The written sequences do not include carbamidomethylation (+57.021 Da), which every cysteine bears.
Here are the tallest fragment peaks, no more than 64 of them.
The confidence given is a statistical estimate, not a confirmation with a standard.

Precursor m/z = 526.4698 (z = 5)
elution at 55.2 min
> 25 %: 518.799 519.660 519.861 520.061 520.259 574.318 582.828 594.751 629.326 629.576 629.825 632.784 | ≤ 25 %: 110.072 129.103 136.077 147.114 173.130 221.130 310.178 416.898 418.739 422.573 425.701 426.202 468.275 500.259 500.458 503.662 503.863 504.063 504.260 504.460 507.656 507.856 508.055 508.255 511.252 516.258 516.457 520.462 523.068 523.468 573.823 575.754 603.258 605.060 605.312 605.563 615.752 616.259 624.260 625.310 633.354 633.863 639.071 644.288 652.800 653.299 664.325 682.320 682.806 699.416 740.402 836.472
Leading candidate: NPYHNLMHAADVTQTVHYLLYK
Estimated probability: 90%
Chemical formula: C120H178N32O33S; Theoretical neutral mass: 2627.2955 Da; Mass error: +6.5 ppm; Share of listed intensity explained: 35%; Bond coverage: 11 of 21; Protein: Dual specificity calcium/calmodulin-dependent 3',5'-cyclic nucleotide phosphodiesterase 1C (PDE1C, Q14123); Location: 225-246; Species: Homo sapiens; Precursor neutral mass: 2627.313 Da
Assigned peaks: 147.114 y1; 310.178 y2; 699.416 y5; 836.472 y6; 418.739 y6++; 468.275 y7++; 518.799 y8++; 582.828 y9++; 633.354 y10++; 422.573 y10+++; 740.402 y12++; 503.662 y21^5; 632.784 b11++; 682.320 b12++; 129.103 y1-H2O; 573.823 y9-H2O++; 574.318 y9-NH3++; 523.068 prec-NH3^5; 625.310 PYHNL internal; 110.072 imm H; 136.077 imm Y; 503.863 y21^5 isotope; 504.063 y21^5 2nd isotope; 504.260 y21^5 3rd isotope

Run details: Organism: Homo sapiens. Peptides were produced with trypsin as the protease. MS/MS fragmentation: HCD.